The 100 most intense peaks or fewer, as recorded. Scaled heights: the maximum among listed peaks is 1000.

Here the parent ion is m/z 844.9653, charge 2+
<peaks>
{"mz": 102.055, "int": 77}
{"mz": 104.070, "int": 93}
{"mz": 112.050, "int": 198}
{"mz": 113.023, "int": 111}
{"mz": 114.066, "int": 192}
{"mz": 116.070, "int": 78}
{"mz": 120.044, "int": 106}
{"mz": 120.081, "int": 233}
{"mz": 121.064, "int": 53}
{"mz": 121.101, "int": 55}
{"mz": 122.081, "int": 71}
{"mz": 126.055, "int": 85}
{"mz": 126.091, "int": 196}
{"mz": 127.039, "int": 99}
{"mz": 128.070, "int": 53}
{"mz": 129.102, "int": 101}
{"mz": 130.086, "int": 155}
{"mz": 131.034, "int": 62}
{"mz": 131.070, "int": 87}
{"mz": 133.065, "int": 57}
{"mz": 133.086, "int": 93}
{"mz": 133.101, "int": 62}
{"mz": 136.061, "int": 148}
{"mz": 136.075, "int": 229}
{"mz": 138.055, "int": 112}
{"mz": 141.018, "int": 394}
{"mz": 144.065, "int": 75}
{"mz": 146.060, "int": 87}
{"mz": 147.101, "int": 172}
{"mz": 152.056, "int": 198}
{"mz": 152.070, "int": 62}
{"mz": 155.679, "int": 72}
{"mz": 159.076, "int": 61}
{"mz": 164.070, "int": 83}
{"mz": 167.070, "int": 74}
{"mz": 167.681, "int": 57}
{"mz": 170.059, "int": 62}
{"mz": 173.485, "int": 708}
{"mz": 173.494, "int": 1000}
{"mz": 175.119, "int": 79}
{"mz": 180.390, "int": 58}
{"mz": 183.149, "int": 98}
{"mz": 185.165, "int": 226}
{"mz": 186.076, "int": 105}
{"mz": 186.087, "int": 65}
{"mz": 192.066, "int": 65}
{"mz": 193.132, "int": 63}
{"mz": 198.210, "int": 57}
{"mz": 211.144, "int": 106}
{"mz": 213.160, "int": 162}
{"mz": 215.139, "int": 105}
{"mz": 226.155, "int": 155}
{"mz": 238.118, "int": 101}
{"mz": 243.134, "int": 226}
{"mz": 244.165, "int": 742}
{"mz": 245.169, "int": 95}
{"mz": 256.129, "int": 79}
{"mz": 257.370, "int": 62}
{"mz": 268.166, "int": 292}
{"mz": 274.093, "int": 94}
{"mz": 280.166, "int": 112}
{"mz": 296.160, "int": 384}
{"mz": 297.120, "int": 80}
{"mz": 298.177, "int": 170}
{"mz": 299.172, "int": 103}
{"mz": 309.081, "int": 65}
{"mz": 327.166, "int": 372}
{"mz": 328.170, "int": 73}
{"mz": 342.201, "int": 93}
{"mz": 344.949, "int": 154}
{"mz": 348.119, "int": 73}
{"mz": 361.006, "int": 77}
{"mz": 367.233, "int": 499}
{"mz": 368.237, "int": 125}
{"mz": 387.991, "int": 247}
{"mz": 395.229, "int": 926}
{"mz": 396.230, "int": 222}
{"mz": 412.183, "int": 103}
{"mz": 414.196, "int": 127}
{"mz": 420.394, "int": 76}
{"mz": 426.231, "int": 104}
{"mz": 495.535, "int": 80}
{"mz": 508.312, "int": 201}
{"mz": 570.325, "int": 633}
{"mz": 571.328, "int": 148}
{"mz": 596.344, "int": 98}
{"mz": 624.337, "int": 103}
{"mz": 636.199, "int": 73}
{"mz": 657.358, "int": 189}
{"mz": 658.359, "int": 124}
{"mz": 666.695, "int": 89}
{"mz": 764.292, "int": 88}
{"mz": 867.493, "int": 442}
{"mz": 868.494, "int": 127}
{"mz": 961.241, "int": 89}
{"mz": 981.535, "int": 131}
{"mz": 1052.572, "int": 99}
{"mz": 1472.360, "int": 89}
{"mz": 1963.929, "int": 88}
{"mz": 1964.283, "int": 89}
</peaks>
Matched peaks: 244.165 (y2), 570.325 (y6), 657.358 (y7), 867.493 (y9), 981.535 (y10), 1052.572 (y11), 296.160 (b3), 395.229 (b4), 508.312 (b5), 129.102 (y1-H2O), 130.086 (y1-NH3), 226.155 (y2-H2O), 298.177 (y3-NH3), 268.166 (a3), 367.233 (a4), 238.118 (internal PTG-H2O), 256.129 (internal PTG), 327.166 (internal PTGA), 342.201 (internal VLE), 412.183 (internal EANP), 102.055 (imm. E), 245.169 (y2 isotope), 328.170 (internal PTGA isotope), 368.237 (a4 isotope), 396.230 (b4 isotope), 571.328 (y6 isotope), 658.359 (y7 isotope), 868.494 (y9 isotope)
Best candidate: [Gln->pyro-Glu]-QAIVLEANPLSPTGAPK
How sure: 99%
Modified residues: cyclisation to pyroglutamate on the N-terminus
Molecular formula: C76H125N19O24
Backbone bonds with an ion: 9 of 16
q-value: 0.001
Precursor neutral mass: 1687.916 Da
Order not fixed by the main ion series: Q1-I3, P9-L10, P12-A15, P16-K17

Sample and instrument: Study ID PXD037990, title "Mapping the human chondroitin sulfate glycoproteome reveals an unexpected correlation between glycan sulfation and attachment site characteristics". Experimental condition: organism: Homo sapiens; material: urine; clinical group: healthy; extract: strong anion exchange enriched chondroitin sulfate glycopeptides. Proteins were subjected to digestion with trypsin. Which instrument and fragmentation? Orbitrap Fusion and HCD.